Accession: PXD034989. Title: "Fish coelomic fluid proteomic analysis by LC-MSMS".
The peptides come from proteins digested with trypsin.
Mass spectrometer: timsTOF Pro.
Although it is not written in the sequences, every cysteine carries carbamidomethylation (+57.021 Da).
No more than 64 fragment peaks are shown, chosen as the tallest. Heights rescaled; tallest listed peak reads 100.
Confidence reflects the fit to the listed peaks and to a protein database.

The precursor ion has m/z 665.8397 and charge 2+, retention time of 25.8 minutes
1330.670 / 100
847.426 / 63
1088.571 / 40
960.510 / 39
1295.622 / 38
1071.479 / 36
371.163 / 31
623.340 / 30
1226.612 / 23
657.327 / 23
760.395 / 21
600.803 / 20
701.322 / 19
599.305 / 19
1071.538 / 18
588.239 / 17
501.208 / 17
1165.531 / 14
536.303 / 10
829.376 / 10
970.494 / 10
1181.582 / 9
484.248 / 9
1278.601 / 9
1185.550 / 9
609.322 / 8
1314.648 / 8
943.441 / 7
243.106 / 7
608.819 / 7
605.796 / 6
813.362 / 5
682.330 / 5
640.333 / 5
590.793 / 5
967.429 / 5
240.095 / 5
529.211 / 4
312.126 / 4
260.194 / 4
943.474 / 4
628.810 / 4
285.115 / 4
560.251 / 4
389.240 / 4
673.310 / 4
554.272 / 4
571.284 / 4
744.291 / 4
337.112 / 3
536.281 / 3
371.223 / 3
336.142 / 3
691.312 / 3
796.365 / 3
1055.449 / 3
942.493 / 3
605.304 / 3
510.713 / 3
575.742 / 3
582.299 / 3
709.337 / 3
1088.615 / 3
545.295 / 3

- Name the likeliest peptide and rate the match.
  NQQISHSFEIK
Conf.: confident, 99%

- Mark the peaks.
  b2 243.106
y2 260.194
b3 371.163
y3-H2O 371.223
y3 389.240
b4 484.248
internal HSFE 501.208
y9-NH3^2+ 536.281
y4 536.303
b5 571.284
y10^2+ 608.819
y10^2+ isotope 609.322
y5 623.340
prec-NH3^2+ 657.327
b6-NH3 691.312
y6 760.395
y7 847.426
y8-H2O 942.493
y8-NH3 943.474
y8 960.510
b9 1071.479
y9-NH3 1071.538
y9 1088.571
prec 1330.670

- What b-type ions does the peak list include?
  b2, b3, b4, b5 and b9.

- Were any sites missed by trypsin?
  Missed cleavages: none.